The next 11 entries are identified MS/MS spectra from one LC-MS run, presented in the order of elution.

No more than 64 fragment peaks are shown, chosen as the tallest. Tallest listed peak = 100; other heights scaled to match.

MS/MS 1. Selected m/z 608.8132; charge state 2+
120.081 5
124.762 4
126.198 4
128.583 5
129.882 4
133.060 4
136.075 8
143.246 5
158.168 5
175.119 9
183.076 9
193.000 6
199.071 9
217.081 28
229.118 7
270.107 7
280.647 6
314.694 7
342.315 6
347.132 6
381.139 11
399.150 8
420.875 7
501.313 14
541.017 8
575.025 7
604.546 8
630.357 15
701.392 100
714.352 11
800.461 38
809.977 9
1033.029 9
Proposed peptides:
#1 EASEVAEGAVVR 90%
Share of listed intensity explained: 63%; Cleavages seen: 5 of 11; Measured neutral mass: 1215.612 Da
Marked peaks:
175.119 → y1
183.076 → b2-H2O
199.071 → int(SE-H2O)
217.081 → int(SE)
229.118 → int(EV)
270.107 → b3-H2O
399.150 → b4-H2O
501.313 → y5
630.357 → y6
701.392 → y7
800.461 → y8

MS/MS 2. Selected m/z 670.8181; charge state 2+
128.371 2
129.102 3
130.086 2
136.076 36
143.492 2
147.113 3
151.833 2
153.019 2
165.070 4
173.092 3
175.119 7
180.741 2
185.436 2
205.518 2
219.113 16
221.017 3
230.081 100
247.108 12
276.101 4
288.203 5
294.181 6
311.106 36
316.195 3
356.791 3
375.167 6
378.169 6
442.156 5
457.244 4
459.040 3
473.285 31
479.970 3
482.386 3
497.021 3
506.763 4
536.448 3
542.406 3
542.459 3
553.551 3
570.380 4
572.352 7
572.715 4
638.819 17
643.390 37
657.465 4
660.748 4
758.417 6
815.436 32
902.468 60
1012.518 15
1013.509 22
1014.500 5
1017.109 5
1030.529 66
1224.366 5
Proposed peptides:
#1 YM(+15.99)QSGDAVANLR 99%
Share of listed intensity explained: 63%; Cleavages seen: 9 of 11; Measured neutral mass: 1339.622 Da
Marked peaks:
136.076 → Imm-Y
175.119 → y1
247.108 → b2-CH4SO
276.101 → int(M(+15.99)Q)
288.203 → y2
311.106 → b2
375.167 → b3-CH4SO
473.285 → y4
506.763 → y10-H2O(2+)
572.352 → y5
638.819 → precursor-CH4SO(2+)
643.390 → y6
758.417 → y7
815.436 → y8
902.468 → y9
1012.518 → y10-H2O
1013.509 → y10-NH3
1030.529 → y10

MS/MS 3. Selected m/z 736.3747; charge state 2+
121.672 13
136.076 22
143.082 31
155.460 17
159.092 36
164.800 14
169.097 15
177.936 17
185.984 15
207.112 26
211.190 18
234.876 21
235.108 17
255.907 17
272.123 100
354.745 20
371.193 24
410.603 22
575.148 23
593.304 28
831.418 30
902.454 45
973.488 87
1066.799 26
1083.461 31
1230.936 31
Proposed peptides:
#1 AAEVQAALEQAADGK 90%
Share of listed intensity explained: 42%; Cleavages seen: 6 of 14; Measured neutral mass: 1470.735 Da
Marked peaks:
143.082 → b2
272.123 → b3
371.193 → b4
831.418 → y8
902.454 → y9
973.488 → y10

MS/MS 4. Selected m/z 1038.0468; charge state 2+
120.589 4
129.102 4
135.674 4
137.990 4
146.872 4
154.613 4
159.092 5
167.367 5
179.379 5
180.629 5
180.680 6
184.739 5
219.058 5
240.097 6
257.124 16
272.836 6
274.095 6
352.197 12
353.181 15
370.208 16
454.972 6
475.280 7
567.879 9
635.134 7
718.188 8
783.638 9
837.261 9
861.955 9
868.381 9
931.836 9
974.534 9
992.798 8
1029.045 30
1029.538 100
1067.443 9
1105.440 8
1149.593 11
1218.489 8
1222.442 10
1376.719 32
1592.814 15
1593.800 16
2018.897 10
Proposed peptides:
#1 QQLITDGVAGDRITAQGFGK 90%
Share of listed intensity explained: 53%; Cleavages seen: 5 of 19; Measured neutral mass: 2074.079 Da
Marked peaks:
129.102 → y1-H2O
240.097 → b2-NH3
257.124 → b2
352.197 → b3-H2O
353.181 → b3-NH3
370.208 → b3
1029.045 → precursor-H2O(2+)
1029.538 → precursor-NH3(2+)
1149.593 → y11
1376.719 → y14
1592.814 → y16

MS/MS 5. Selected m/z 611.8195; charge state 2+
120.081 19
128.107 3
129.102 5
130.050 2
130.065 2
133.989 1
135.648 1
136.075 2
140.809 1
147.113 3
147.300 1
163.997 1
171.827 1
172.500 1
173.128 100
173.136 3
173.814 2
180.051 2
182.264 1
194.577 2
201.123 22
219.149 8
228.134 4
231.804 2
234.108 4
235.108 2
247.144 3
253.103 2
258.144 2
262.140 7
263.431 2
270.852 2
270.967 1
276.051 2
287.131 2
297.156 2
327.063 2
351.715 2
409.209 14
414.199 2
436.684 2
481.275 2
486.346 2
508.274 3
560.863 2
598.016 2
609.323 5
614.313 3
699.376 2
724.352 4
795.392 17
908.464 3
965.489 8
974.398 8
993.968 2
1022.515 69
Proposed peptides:
#1 TVGGLADTVFDK 99%
Share of listed intensity explained: 81%; Cleavages seen: 10 of 11; Measured neutral mass: 1221.624 Da
Marked peaks:
120.081 → Imm-F
129.102 → y1-H2O
147.113 → y1
173.128 → a2
201.123 → b2
219.149 → int(VF-CO)
228.134 → int(GGL)
247.144 → int(VF)
258.144 → b3
262.140 → y2
297.156 → b4-H2O
409.209 → y3
481.275 → b6-H2O
508.274 → y4
609.323 → y5
614.313 → b7
724.352 → y6
795.392 → y7
908.464 → y8
965.489 → y9
1022.515 → y10

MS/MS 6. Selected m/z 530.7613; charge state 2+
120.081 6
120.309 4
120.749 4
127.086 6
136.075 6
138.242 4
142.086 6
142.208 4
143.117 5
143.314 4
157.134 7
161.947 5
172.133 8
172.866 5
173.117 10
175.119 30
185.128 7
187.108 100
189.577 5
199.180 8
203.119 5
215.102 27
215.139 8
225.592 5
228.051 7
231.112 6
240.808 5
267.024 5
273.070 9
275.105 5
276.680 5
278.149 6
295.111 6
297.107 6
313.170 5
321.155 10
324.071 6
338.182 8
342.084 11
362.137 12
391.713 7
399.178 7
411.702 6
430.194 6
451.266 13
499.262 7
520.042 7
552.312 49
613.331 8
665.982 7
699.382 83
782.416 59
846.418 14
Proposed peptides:
#1 DVM(+15.99)FTIYR 99%
Share of listed intensity explained: 65%; Cleavages seen: 6 of 7; Measured neutral mass: 1059.508 Da
Marked peaks:
120.081 → Imm-F
136.075 → Imm-Y
175.119 → y1
187.108 → a2
215.102 → b2
215.139 → int(TI)
295.111 → int(M(+15.99)F)
321.155 → y2-NH3
338.182 → y2
362.137 → b3
451.266 → y3
552.312 → y4
699.382 → y5
782.416 → y6-CH4SO
846.418 → y6

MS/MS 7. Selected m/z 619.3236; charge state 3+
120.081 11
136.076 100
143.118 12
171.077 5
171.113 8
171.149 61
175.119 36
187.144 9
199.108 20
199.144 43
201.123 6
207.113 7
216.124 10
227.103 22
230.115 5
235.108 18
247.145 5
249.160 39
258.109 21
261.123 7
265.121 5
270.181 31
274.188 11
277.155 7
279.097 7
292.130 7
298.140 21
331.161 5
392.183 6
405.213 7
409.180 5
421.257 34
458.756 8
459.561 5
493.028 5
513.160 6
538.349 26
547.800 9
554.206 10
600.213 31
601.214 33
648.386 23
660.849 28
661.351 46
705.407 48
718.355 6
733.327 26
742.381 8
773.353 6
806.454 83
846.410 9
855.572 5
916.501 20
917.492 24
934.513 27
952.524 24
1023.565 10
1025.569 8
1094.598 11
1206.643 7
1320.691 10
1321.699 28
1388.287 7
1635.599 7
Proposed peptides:
#1 LYQESTSLQTGNLFVR 99%
Share of listed intensity explained: 44%; Cleavages seen: 9 of 15; Measured neutral mass: 1854.949 Da
Marked peaks:
120.081 → Imm-F
136.076 → Imm-Y
175.119 → y1
201.123 → int(SL)
230.115 → int(QT)
247.145 → int(FV)
249.160 → a2
258.109 → int(QE)
274.188 → y2
277.155 → b2
292.130 → int(YQ)
405.213 → b3
421.257 → y3
458.756 → y8-H2O(2+)
648.386 → y5
705.407 → y6
806.454 → y7
916.501 → y8-H2O
917.492 → y8-NH3
934.513 → y8
Likely co-fragmented peptide: VVAVYPEAAGLEDHLIR, 3+, precursor 618.00. Ions: b2 199.144, b3 270.181, y4 538.349, y8 952.524, y9 1023.565, y10 1094.598, y12 1320.691

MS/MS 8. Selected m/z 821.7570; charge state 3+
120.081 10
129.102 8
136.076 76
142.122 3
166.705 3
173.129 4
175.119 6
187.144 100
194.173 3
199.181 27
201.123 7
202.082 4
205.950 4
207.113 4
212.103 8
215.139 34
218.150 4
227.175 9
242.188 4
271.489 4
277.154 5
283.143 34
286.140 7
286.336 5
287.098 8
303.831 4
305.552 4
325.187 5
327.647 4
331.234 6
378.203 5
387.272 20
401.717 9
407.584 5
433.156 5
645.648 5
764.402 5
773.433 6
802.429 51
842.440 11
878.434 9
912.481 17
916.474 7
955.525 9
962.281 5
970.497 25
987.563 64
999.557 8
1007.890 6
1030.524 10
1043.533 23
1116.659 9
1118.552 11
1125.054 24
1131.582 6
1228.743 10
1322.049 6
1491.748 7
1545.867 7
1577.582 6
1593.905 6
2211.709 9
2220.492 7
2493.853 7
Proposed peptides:
#1 TIYFDYDSTEIKPQFLDVIR 90%
Share of listed intensity explained: 50%; Cleavages seen: 8 of 19; Measured neutral mass: 2462.249 Da
Marked peaks:
120.081 → Imm-F
136.076 → Imm-Y
175.119 → y1
187.144 → a2
215.139 → b2
242.188 → int(IK)
277.154 → int(IY)
378.203 → b3
387.272 → y3
433.156 → int(DSTE)
773.433 → y13(2+)
912.481 → y15(2+)
987.563 → y8
1043.533 → y17(2+)
1125.054 → y18(2+)
1228.743 → y10
1545.867 → y13

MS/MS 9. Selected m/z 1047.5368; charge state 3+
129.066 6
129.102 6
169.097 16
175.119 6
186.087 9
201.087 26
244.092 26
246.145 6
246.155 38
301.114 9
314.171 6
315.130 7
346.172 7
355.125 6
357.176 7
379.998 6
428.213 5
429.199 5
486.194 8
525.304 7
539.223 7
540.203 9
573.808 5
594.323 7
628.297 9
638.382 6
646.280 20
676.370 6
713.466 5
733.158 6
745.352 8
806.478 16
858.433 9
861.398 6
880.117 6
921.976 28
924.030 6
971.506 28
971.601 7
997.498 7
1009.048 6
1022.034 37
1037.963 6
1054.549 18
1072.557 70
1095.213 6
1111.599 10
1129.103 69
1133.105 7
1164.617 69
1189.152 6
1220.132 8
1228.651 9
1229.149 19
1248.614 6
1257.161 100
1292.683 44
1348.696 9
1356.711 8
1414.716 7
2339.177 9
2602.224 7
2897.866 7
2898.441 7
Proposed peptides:
#1 AELDQAGQALTTVQAQLSAAVAAATQDRDAR 90%
Share of listed intensity explained: 67%; Cleavages seen: 14 of 30; Measured neutral mass: 3139.589 Da
Marked peaks:
129.066 → int(AG)
175.119 → y1
186.087 → int(GQ)
201.087 → b2
244.092 → int(DQ)
246.155 → y2
314.171 → b3
315.130 → int(DQA)
357.176 → int(LDQ)
428.213 → int(LDQA)
429.199 → b4
628.297 → b6
921.976 → y18(2+)
971.506 → y19(2+)
997.498 → b10
1022.034 → y20(2+)
1072.557 → y21(2+)
1129.103 → y22(2+)
1164.617 → y23(2+)
1220.132 → y24-NH3(2+)
1228.651 → y24(2+)
1229.149 → y24(2+) M+1
1257.161 → y25(2+)
1292.683 → y26(2+)
1356.711 → y27(2+)

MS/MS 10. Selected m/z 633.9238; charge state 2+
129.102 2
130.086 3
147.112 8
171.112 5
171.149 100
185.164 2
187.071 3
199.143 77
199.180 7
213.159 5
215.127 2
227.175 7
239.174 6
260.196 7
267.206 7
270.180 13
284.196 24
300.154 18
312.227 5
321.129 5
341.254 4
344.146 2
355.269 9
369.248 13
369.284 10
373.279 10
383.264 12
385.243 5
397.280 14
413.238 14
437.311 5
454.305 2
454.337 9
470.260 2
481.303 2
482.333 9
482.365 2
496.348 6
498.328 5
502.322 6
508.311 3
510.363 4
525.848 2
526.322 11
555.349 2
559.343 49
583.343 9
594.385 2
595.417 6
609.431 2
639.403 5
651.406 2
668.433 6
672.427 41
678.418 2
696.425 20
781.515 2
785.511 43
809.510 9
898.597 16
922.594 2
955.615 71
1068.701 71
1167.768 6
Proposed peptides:
#1 VVLGLLIGELIK 99%
Share of listed intensity explained: 83%; Cleavages seen: 11 of 11; Measured neutral mass: 1265.833 Da
Marked peaks:
129.102 → y1-H2O
130.086 → y1-NH3
147.112 → y1
171.112 → int(LG)
171.149 → a2
185.164 → int(VL-CO)
187.071 → int(GE)
199.143 → b2
199.180 → int(LL-CO)
213.159 → int(VL)
227.175 → int(LL)
260.196 → y2
270.180 → int(VLG)
284.196 → int(LGL)
300.154 → int(IGE)
312.227 → b3
341.254 → a4
355.269 → y3-H2O
369.248 → b4
373.279 → y3
383.264 → int(VLGL)
397.280 → int(LGLL)
413.238 → int(LIGE)
454.337 → a5
482.333 → b5
502.322 → y4
525.848 → y10-H2O(2+)
559.343 → y5
595.417 → b6
672.427 → y6
785.511 → y7
898.597 → y8
955.615 → y9
1068.701 → y10
1167.768 → y11

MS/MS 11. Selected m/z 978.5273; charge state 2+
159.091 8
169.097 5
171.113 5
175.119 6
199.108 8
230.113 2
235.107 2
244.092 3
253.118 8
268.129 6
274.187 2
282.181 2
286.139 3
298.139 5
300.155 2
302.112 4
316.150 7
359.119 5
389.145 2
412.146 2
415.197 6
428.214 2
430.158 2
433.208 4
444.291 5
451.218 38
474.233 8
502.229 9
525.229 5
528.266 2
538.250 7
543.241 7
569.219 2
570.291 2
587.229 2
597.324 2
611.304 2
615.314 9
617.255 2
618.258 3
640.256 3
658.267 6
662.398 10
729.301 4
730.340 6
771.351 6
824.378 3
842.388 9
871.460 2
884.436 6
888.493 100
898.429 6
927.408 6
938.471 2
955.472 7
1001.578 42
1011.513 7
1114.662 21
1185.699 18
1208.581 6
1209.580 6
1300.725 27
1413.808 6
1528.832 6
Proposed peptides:
#1 LAGGEDLDALLPEAFAVVR 99%
Share of listed intensity explained: 60%; Cleavages seen: 11 of 18; Measured neutral mass: 1955.040 Da
Marked peaks:
171.113 → int(AV)
175.119 → y1
244.092 → int(GGE)
274.187 → y2
298.139 → int(PEA)
300.155 → int(LDA)
359.119 → int(GGED)
428.214 → b5
444.291 → y4
525.229 → b6-H2O
543.241 → b6
615.314 → int(PEAFAV)
662.398 → y6
771.351 → b8
824.378 → b9-H2O
842.388 → b9
871.460 → y8-NH3
888.493 → y8
955.472 → b10
1001.578 → y9
1114.662 → y10
1185.699 → y11
1300.725 → y12
1413.808 → y13
1528.832 → y14

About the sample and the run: The sample material stems from Candidatus Thiodictyon syntrophicum str. Cad16. Purple sulfur bacterium str. Cad16T cultures were incubated in dialysis bags in the Lake Cadagno chemocline for three months. Samples were taken during day (light) and night (dark) to compare the proteome by label-free quantitative proteomics. Experimental condition: strain: Cad16T; genome: GCA_002813775.1; material: cells from in situ dialysis bag culture; medium: autotrophic Pfennig's medium II; setting: Lake Cadagno chemocline, in situ. Proteolysis: trypsin. Data were collected with HCD fragmentation on Q Exactive.